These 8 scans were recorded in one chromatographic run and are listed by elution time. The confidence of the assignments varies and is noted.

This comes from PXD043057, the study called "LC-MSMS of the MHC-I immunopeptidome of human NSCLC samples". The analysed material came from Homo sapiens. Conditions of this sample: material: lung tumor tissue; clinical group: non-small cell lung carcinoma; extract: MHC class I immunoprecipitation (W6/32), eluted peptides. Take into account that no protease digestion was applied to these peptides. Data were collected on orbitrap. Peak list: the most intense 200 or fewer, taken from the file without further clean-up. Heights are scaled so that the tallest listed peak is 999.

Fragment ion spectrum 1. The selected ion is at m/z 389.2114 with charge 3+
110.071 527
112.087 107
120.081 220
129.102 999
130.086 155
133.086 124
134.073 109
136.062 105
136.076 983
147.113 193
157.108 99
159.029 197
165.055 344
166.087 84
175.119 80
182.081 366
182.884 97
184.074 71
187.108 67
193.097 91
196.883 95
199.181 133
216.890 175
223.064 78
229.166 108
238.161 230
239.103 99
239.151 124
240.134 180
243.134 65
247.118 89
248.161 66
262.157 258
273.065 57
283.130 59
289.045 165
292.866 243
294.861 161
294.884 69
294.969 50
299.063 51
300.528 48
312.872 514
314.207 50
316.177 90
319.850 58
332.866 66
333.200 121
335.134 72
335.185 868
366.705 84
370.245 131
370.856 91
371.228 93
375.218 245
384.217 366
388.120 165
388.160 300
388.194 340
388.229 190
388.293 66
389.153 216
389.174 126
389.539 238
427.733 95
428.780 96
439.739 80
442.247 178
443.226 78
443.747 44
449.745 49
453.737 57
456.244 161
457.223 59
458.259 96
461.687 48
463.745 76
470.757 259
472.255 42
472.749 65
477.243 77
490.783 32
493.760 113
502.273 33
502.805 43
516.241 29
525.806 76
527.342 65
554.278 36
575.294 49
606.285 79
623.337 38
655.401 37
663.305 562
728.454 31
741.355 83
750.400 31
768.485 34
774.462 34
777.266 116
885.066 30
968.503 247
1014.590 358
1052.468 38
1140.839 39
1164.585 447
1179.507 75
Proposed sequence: none found
Measured neutral mass: 1164.612 Da

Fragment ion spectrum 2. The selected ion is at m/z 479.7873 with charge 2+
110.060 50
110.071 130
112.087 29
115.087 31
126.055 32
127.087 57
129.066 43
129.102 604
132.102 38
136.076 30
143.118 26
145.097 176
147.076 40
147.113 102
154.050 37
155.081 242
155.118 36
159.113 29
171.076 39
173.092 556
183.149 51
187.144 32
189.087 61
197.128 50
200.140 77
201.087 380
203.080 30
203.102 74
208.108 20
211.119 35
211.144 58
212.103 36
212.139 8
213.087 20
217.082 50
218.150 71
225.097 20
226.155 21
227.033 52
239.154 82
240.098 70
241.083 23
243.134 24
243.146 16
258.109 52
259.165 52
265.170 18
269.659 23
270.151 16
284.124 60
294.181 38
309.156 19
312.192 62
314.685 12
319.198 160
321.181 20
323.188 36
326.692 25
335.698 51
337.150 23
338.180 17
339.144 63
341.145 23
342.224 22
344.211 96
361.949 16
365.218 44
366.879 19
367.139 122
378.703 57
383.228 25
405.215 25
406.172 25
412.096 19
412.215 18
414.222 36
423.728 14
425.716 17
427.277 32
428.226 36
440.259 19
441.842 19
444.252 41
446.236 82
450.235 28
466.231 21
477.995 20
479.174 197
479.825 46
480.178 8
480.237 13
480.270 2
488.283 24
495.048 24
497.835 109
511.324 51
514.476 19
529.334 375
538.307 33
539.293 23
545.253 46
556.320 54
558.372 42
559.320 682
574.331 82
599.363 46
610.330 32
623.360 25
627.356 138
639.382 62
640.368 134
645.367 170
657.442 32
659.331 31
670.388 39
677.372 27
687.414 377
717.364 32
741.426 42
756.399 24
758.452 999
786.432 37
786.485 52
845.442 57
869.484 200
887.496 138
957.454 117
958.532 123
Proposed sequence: ATEVLRAAK
Probability correct: 0.85
Competing matches: RTSTIKVPG [0.05]
Mods: none
Source protein: SH3 domain-binding protein 5 (SH3BP5, O60239)
Residues: 125-133
Measured neutral mass: 957.560 Da
Annotation (best match):
m/z 147.113: y1
m/z 218.150: y2
m/z 558.372: y5
m/z 657.442: y6
m/z 786.485: y7
m/z 173.092: b2
m/z 670.388: b6
m/z 335.698: b6++
m/z 741.426: b7
m/z 129.102: y1-H2O
m/z 200.140: y2-H2O
m/z 427.277: y4-H2O
m/z 155.081: b2-H2O
m/z 284.124: b3-H2O
m/z 326.692: b6-H2O++
m/z 145.097: a2
m/z 112.087: imm. R-NH3

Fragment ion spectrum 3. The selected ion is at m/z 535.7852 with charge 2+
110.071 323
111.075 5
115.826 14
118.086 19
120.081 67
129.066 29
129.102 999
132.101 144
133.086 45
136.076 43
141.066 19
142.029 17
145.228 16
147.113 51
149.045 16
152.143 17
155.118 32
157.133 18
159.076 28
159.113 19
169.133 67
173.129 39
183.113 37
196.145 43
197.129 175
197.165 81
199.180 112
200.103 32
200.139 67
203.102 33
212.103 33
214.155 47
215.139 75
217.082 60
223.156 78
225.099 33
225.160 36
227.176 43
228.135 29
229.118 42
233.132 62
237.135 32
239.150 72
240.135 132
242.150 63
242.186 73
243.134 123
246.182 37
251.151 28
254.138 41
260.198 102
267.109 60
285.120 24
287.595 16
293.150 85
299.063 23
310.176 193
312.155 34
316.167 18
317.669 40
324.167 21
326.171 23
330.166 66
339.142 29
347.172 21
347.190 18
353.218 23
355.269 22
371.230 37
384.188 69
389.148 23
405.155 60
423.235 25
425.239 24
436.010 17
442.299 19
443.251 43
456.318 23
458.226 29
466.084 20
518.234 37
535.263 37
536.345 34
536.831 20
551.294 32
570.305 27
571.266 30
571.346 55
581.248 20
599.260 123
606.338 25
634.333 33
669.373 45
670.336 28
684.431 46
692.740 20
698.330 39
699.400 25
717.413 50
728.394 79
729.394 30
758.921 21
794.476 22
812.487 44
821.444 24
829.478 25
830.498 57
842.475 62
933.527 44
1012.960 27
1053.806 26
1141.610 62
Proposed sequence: none found
Measured neutral mass: 1069.556 Da

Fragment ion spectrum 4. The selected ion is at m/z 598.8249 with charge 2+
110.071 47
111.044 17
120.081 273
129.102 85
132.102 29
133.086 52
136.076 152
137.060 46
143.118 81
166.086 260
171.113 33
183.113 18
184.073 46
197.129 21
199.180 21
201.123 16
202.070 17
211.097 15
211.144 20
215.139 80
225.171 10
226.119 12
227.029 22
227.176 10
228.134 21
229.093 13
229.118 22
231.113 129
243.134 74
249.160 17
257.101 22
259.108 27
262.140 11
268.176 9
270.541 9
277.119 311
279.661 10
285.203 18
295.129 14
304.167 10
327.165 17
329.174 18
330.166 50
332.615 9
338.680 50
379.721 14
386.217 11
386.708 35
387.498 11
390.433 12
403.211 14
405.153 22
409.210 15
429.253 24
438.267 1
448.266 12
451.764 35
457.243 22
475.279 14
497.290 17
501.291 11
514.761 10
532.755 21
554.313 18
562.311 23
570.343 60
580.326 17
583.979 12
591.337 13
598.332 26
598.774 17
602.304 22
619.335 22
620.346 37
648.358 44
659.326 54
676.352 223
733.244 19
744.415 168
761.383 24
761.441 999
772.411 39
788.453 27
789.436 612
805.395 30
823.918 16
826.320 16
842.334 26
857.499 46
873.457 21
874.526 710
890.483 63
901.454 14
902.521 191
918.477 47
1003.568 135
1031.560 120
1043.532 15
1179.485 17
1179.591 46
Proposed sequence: KRYNGGLLEF
Probability correct: 0.99
Mods: none
Source protein: E3 ubiquitin-protein ligase DZIP3 (DZIP3, Q86Y13)
Residues: 193-202
Measured neutral mass: 1195.635 Da
Annotation:
m/z 166.086: y1
m/z 295.129: y2
m/z 285.203: b2
m/z 448.266: b3
m/z 562.311: b4
m/z 619.335: b5
m/z 676.352: b6
m/z 338.680: b6++
m/z 789.436: b7
m/z 902.521: b8
m/z 451.764: b8++
m/z 1031.560: b9
m/z 277.119: y2-H2O
m/z 268.176: b2-NH3
m/z 602.304: b5-NH3
m/z 659.326: b6-NH3
m/z 330.166: b6-NH3++
m/z 772.411: b7-NH3
m/z 386.217: b7-H2O++
m/z 386.708: b7-NH3++
m/z 591.337: a5
m/z 648.358: a6
m/z 761.441: a7
m/z 874.526: a8
m/z 1003.568: a9
m/z 228.134: internal GGL
m/z 229.093: internal NGG
m/z 120.081: imm. F
m/z 136.076: imm. Y

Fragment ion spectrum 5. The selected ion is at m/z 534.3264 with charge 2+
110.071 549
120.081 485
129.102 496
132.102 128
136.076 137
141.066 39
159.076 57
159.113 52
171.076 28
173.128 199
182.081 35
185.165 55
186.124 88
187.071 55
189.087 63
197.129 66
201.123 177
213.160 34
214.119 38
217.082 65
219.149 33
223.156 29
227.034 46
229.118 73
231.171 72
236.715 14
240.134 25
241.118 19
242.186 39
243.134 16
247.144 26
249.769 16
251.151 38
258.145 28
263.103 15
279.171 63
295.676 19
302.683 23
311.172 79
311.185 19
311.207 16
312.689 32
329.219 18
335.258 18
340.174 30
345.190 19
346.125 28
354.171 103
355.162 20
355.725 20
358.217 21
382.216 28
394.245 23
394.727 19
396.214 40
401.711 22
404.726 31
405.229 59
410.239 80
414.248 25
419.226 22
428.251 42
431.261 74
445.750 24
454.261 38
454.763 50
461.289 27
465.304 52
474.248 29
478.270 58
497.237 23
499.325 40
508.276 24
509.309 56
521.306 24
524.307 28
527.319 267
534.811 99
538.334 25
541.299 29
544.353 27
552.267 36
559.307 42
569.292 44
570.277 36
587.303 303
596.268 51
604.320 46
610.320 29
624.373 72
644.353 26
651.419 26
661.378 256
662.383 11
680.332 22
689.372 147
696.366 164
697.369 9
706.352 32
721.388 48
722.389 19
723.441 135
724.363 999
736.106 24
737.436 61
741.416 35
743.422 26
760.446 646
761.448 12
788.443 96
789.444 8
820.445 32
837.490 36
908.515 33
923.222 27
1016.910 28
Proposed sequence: GEIKVPVNVL
Probability correct: 0.90
Mods: none
Source protein: Ras GTPase-activating protein 2 (RASA2, Q15283)
Residues: 270-279
Measured neutral mass: 1066.638 Da
Annotation:
m/z 132.102: y1
m/z 231.171: y2
m/z 187.071: b2
m/z 428.251: b4
m/z 527.319: b5
m/z 624.373: b6
m/z 312.689: b6++
m/z 723.441: b7
m/z 837.490: b8
m/z 213.160: y2-H2O
m/z 524.307: y5-NH3
m/z 410.239: b4-H2O
m/z 509.309: b5-H2O
m/z 159.076: a2
m/z 499.325: a5

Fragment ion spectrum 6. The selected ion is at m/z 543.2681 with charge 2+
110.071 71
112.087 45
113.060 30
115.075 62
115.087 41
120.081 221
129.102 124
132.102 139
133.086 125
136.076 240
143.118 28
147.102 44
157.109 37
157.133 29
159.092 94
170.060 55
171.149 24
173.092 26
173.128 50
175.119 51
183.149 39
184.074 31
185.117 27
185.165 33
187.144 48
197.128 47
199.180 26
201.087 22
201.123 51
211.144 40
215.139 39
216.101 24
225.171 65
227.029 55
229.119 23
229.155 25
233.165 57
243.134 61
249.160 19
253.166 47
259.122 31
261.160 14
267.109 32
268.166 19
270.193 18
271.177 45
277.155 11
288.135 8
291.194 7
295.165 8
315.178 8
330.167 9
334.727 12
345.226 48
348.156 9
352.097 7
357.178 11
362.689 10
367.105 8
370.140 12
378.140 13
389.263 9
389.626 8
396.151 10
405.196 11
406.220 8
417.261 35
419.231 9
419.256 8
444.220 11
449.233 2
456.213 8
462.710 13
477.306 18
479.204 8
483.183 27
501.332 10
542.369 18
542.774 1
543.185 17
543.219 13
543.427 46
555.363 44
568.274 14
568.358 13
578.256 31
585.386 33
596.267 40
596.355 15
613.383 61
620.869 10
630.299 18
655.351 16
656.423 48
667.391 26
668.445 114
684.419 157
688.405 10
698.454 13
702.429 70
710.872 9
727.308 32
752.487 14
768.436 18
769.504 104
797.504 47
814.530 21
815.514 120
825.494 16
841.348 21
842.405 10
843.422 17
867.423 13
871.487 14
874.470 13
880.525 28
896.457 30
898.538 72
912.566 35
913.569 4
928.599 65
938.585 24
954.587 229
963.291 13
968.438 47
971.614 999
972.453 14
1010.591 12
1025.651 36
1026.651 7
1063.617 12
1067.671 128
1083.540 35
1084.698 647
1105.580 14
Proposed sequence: HEESIMNII
Probability correct: 0.85
Mods: none
Source protein: Tubulin delta chain (TUBD1, Q9UJT1)
Residues: 115-123
Measured neutral mass: 1084.522 Da
Annotation:
m/z 132.102: y1
m/z 267.109: b2
m/z 396.151: b3
m/z 483.183: b4
m/z 596.267: b5
m/z 727.308: b6
m/z 841.348: b7
m/z 378.140: b3-H2O
m/z 578.256: b5-H2O
m/z 568.274: a5
m/z 110.071: imm. H
Further peaks fit a co-eluting peptide: RLFPVAIRL (2+), giving b2 270.193, b3 417.261, b5 613.383, y6 668.445, b6 684.419, b7 797.504, y7 815.514, y8 928.599

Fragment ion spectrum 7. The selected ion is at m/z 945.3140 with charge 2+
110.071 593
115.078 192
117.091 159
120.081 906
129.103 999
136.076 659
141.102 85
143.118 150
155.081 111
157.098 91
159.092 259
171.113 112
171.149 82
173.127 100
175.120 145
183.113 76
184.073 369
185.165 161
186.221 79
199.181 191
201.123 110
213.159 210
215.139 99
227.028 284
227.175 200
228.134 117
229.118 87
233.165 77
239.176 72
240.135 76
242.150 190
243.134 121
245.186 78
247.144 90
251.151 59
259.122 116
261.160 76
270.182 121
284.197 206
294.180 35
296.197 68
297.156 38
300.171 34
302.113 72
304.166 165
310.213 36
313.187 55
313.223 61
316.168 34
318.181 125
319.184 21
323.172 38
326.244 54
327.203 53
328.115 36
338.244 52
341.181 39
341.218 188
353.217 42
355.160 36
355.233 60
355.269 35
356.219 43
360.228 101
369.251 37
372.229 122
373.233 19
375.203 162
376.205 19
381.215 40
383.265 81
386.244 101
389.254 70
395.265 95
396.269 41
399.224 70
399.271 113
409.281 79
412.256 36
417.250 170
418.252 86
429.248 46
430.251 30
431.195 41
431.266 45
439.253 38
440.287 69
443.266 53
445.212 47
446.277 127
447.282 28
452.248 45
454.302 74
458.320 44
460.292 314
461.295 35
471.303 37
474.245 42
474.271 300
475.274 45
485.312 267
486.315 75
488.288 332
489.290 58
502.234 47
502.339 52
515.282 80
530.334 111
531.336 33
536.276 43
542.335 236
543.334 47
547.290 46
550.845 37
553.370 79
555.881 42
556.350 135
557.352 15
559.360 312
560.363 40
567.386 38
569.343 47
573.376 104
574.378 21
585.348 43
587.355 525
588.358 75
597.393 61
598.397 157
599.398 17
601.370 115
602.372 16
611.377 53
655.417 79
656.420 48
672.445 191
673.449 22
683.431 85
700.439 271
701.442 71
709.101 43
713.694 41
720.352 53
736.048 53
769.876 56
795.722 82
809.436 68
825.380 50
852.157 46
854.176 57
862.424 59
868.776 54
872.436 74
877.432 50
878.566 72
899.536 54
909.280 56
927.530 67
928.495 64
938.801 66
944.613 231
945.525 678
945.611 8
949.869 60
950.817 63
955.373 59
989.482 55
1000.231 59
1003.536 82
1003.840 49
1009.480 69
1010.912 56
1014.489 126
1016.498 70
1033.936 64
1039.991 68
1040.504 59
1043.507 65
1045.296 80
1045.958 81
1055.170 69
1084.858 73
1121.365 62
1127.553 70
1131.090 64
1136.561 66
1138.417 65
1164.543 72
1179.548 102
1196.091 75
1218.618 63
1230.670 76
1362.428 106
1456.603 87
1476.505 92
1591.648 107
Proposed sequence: unknown
Measured neutral mass: 1888.613 Da

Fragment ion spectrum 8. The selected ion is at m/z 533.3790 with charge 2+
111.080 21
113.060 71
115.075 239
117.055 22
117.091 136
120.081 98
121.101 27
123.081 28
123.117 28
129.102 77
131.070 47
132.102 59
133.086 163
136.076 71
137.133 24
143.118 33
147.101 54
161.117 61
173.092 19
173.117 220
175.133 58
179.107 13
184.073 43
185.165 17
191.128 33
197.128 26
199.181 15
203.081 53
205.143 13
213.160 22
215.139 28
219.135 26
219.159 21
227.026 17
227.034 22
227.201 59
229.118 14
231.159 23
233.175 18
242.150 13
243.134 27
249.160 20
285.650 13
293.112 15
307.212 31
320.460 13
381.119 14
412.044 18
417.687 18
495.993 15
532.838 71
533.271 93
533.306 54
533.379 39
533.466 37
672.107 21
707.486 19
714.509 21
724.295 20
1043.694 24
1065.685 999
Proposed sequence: no peptide assigned
Measured neutral mass: 1064.743 Da